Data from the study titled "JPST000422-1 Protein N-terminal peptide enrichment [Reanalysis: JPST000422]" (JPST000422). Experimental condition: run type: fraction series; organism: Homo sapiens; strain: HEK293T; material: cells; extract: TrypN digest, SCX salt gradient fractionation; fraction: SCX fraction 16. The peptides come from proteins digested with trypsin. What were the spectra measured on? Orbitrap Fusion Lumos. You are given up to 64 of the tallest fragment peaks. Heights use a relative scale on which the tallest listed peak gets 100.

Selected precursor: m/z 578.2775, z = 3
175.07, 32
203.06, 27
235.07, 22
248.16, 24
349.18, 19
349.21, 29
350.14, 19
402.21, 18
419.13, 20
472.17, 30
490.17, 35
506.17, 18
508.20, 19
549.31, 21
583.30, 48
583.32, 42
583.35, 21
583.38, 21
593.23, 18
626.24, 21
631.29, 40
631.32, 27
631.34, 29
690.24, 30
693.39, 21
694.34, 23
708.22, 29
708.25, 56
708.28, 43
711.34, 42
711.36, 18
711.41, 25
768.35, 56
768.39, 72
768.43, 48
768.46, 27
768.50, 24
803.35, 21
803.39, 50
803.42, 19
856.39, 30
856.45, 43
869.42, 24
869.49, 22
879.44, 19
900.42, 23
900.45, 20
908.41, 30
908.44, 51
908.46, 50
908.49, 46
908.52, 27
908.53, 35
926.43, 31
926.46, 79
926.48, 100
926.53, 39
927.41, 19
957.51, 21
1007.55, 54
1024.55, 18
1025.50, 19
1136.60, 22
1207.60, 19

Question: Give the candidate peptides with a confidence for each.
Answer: DSM[Oxidation]SAAEVGTGQYATTK (0.99)

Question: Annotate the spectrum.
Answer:
175.07 → a2
203.06 → b2
248.16 → y2
349.21 → y3
419.13 → b4-H2O
490.17 → b5-H2O
583.30 → y5
690.24 → b7-H2O
694.34 → y6-NH3
708.25 → b7
711.36 → y6
768.39 → y7
869.42 → y8
908.44 → y9-H2O
926.46 → y9
1007.55 → y10-H2O
1025.50 → y10
1136.60 → y11-H2O
1207.60 → y12-H2O

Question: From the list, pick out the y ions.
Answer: y2, y3, y5, y6, y7, y8, y9 and y10.

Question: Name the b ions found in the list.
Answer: b2 and b7.

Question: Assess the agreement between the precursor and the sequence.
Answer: +28.0 ppm, based on a calculated m/z of 578.2613.